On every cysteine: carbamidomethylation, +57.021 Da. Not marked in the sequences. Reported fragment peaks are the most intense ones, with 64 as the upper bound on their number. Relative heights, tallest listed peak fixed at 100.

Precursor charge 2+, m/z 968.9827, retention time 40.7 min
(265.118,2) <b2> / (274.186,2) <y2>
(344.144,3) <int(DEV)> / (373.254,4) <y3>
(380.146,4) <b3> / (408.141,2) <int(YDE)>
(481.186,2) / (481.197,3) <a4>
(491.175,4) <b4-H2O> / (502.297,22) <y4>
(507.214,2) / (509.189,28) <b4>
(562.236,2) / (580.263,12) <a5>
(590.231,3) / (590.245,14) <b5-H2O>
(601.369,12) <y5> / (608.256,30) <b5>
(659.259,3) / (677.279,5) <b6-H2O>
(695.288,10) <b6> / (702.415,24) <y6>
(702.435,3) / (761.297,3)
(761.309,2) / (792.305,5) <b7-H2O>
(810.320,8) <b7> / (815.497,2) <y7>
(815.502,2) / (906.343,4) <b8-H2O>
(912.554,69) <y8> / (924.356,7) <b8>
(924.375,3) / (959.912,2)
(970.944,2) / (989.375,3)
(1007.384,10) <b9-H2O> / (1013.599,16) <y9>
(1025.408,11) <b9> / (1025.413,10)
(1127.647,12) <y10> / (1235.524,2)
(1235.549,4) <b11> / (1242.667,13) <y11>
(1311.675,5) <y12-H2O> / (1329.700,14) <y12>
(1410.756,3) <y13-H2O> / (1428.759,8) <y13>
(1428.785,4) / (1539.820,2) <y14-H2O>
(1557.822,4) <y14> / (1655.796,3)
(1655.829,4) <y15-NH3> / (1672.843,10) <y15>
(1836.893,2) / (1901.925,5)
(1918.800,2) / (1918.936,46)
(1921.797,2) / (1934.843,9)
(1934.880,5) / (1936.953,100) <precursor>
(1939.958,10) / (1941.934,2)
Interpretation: TYDEVSDNTPITVEVVR
Estimated confidence: confident
Modified residues: none | Formula: C83H133N21O32 | Error: +4.3 ppm | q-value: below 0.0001 | Protein: Cytochrome c domain-containing protein (D1632_17150, A0A3M7L613) | Location: 33-49 | Species: Chryseobacterium nematophagum | Neutral mass: 1935.951 Da

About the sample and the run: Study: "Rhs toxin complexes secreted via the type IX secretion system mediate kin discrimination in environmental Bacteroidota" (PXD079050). Sample species: Chryseobacterium nematophagum. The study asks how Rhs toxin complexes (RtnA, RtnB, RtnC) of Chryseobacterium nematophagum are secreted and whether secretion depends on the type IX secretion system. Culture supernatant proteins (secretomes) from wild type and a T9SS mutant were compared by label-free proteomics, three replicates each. The proteins had been digested by trypsin. Run on timsTOF HT.